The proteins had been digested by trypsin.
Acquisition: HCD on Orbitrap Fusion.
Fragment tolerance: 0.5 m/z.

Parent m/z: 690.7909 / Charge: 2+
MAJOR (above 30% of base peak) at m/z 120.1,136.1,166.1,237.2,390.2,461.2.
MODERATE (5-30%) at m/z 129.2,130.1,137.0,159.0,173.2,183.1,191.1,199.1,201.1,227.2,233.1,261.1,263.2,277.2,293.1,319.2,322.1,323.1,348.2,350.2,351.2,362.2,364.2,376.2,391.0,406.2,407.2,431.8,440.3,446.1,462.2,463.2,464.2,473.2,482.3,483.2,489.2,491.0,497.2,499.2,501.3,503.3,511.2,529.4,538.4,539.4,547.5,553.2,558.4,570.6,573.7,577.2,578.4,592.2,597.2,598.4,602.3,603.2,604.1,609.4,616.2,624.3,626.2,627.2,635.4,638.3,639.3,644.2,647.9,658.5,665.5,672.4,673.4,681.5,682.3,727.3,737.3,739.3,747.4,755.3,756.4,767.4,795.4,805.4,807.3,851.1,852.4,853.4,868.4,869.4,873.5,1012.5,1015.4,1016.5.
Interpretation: YWFEEPYEAF, probability 99%
Mods: none | Monoisotopic mass: 1379.5710 Da | Mass error: -2.7 ppm | Matched intensity: 34% | Bonds covered: 6 of 9 | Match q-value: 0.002 | Residues whose order the peaks leave open: Y1-W2, E4-P6
Peak labels: 120.1 -> immonium F, 159.0 -> immonium W, 166.1 -> y(1), 237.2 -> y(2), 322.1 -> a(2), 348.2 -> y(3)-H2O, 350.2 -> b(2), 351.2 -> b(2)+i, 497.2 -> b(3), 511.2 -> y(4)-H2O, 529.4 -> y(4), 598.4 -> a(4), 626.2 -> b(4) or y(5), 727.3 -> a(5), 737.3 -> b(5)-H2O or y(6)-H2O, 755.3 -> y(6) or b(5), 852.4 -> b(6), 853.4 -> b(6)+i, 1015.4 -> b(7)